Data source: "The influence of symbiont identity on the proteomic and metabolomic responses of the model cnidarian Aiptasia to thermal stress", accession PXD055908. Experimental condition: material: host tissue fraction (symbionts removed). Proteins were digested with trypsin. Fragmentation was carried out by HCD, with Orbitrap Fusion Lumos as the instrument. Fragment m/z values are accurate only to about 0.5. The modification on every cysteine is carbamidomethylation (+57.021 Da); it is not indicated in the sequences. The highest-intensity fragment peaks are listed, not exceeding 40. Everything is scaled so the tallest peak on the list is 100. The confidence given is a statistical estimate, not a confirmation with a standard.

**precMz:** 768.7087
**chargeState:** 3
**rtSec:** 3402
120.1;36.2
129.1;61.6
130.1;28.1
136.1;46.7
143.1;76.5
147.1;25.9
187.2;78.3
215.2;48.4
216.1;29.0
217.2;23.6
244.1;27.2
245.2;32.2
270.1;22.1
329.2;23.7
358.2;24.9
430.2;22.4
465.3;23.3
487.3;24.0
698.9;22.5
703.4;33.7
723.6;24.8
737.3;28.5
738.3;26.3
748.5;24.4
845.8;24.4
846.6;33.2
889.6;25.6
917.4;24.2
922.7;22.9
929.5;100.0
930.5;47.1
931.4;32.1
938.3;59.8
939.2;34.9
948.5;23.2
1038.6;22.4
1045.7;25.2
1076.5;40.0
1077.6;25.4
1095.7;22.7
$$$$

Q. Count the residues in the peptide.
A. Peptide length = 21 residues.

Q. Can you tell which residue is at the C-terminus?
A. It is arginine (R).

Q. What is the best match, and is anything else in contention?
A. DVNTPSPFIEKFPEVEGEGGR (prob. 99%)

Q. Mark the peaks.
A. 120.1 Imm-F; 187.2 a2+; 215.2 b2+; 329.2 b3+; 430.2 b4+; 465.3 y9++; 703.4 y7+; 737.3 b13++; 845.8 y15++; 889.6 y16++; 929.5 y9+; 930.5 y9+ isotope; 938.3 y17++; 1045.7 y19++; 1076.5 y10+; 1077.6 y10+ isotope

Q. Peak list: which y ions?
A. y7, y9, y10, y15, y16, y17 and y19.

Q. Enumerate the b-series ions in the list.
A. b2, b3, b4 and b13.

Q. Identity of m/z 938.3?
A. The peak at m/z 938.3 belongs to y17++, i.e. the last 17 residues (PSPFIEKFPEVEGEGGR), charge 2+.